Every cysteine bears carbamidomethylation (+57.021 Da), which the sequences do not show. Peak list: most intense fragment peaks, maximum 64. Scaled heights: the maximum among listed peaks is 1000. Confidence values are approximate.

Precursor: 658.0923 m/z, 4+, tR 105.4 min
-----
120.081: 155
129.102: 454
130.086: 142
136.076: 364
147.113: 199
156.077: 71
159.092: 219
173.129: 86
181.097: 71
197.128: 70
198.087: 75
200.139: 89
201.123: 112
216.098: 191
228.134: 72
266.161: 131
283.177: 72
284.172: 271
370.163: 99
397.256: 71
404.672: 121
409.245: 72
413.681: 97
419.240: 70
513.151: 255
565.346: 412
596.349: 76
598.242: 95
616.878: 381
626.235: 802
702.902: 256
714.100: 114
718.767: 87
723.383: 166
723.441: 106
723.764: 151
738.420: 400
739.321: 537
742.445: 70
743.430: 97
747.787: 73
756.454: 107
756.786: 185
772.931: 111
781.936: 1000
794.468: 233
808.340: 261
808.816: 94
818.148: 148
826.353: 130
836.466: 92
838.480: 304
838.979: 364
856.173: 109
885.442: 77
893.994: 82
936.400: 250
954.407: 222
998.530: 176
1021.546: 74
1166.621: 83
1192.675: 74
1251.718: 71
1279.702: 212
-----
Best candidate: [Carbamyl]-GCHDLLSQLSAGDVRDALLPALHK
Estimated confidence: medium, 70%
Ions assigned: y15^2+ at 781.936; b5 at 626.235; b6 at 739.321; y1-H2O at 129.102; y5 at 565.346; y14^2+ at 738.420; y11^2+ at 616.878; y16^2+ iso1 at 838.979; y16^2+ at 838.480; y2 at 284.172; b7-H2O at 808.340; y13^2+ at 702.902; b4 at 513.151; b8-H2O at 936.400; b8 at 954.407; y1 at 147.113; int SQ at 216.098; y1-NH3 at 130.086; y2-H2O at 266.161; b7 at 826.353; b7-H2O^2+ at 404.672; int LS at 201.123; y15-H2O^2+ at 772.931; b6^2+ at 370.163; b7^2+ at 413.681; a5 at 598.242; int LS-CO at 173.129; y17-NH3^2+ at 893.994; int SQ-H2O at 198.087; y5^2+ at 283.177; y3 at 397.256; int PALH at 419.240

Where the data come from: The biological source of the sample is Trichoplusia ni. The sample: strain: High Five cells; material: purified recombinant human UBR4/KCMF1/CALM1 complex with copurified insect proteins; extract: HisTrap affinity and size-exclusion purification. enzyme=trypsin. Instrument used: Orbitrap Exploris 480. Fragmentation used: HCD.